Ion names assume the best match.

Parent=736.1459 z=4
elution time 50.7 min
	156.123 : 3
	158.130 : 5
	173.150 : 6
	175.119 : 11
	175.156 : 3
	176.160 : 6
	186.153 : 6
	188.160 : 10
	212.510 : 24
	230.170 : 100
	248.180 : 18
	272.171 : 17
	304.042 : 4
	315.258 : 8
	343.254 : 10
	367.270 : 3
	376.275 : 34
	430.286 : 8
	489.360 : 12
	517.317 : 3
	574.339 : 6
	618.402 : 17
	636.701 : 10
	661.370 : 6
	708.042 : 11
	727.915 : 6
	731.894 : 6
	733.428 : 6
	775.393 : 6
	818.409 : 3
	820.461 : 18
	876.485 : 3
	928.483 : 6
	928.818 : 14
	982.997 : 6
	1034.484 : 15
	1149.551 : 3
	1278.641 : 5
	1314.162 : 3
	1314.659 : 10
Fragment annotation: 230.170 -> tag ion, 315.258 -> a1, 343.254 -> b1, 376.275 -> y1, 430.286 -> b2, 489.360 -> y2, 517.317 -> b3, 574.339 -> b4, 618.402 -> y3, 636.701 -> y10³⁺, 661.370 -> b5, 708.042 -> b13³⁺, 731.894 -> precursor-NH3⁴⁺, 733.428 -> y4, 775.393 -> b15³⁺, 818.409 -> b16³⁺, 820.461 -> y5, 1034.484 -> b8
Peptide matches:
1. [TMT6plex]-LSSGSEEDK[TMT6plex]K[TMT6plex]EEDSDEIK[TMT6plex] (secure, 99%)
Mods: a TMT 6/10/11-plex tag on the N-terminus, a TMT 6/10/11-plex tag on K9, a TMT 6/10/11-plex tag on K10 and a TMT 6/10/11-plex tag on K18
Formula: C113[13C]16H213N25[15N]4O47
Error: -1.4 ppm
Bonds covered: 11 of 17
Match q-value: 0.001
From protein: Cysteine and histidine-rich domain-containing protein 1 (Chordc1, Q9D1P4)
Species: Mus musculus
Residues whose order the peaks leave open: E6-D8, K9-D13

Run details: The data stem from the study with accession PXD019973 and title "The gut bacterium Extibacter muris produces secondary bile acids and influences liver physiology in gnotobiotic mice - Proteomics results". Taxon: Mus musculus. Conditions of this sample: material: liver. The peptides result from digestion with trypsin. The mass spectrometer was Q Exactive HF.